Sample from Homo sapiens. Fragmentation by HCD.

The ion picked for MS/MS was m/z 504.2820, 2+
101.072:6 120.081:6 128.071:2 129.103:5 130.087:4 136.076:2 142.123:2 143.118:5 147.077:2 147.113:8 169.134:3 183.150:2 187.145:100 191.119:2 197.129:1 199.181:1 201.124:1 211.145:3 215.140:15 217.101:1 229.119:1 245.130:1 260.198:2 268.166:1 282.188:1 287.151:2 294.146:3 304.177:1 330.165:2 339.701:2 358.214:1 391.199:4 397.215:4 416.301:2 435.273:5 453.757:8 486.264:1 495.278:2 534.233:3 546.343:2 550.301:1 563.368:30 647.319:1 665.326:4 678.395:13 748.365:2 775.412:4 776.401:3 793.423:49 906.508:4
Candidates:
- TLDDFRIK, confident
Calculated mass: 1006.5447 Da | Precursor mass error: +4.7 ppm | Share of listed intensity explained: 83% | Bond coverage: 7 of 7 | From protein: Keratin, type I cytoskeletal 9 (KRT9, P35527) | Position in protein: 235-242 | Taxon: Homo sapiens | Observed mass: 1006.549 Da | Stretches of unproven order: none
Peaks accounted for:
147.113: y1
260.198: y2
416.301: y3
563.368: y4
282.188: y4^2
678.395: y5
339.701: y5^2
793.423: y6
397.215: y6^2
906.508: y7
453.757: y7^2
215.140: b2
330.165: b3
748.365: b6
129.103: y1-18
130.087: y1-17
546.343: y4-17
775.412: y6-18
776.401: y6-17
197.129: b2-18
187.145: a2
495.278: precursor-18^2
201.124: internal LD-28
229.119: internal LD
304.177: internal FR
534.233: internal DDFR
120.081: immonium F